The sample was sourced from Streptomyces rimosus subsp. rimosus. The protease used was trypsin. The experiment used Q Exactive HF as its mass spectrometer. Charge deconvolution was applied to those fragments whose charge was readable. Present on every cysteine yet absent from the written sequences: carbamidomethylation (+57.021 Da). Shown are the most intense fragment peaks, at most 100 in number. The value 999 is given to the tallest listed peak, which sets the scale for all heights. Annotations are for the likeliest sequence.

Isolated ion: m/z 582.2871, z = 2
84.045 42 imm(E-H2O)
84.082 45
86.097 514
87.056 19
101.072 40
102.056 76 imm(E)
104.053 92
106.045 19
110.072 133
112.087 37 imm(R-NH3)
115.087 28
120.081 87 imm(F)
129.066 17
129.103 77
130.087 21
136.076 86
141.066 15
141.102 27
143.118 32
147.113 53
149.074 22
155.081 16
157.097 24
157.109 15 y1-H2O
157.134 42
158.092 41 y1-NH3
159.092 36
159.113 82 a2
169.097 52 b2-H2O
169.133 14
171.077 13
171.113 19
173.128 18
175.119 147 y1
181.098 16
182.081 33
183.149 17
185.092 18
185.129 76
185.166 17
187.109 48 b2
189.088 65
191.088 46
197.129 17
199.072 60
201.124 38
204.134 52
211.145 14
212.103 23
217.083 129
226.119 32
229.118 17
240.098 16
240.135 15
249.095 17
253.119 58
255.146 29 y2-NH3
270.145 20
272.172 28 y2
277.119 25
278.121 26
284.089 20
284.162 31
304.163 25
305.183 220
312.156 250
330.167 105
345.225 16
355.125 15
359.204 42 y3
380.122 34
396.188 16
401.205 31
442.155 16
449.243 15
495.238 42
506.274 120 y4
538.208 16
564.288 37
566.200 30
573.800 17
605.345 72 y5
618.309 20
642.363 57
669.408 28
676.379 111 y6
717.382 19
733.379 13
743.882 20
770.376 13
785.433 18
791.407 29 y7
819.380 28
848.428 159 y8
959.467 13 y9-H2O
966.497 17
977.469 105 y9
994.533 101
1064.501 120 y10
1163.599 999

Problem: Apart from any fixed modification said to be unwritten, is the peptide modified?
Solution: None to report.

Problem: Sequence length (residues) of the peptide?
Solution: Residue count: 11.

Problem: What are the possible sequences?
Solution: VSEGDAVFSPR [99%]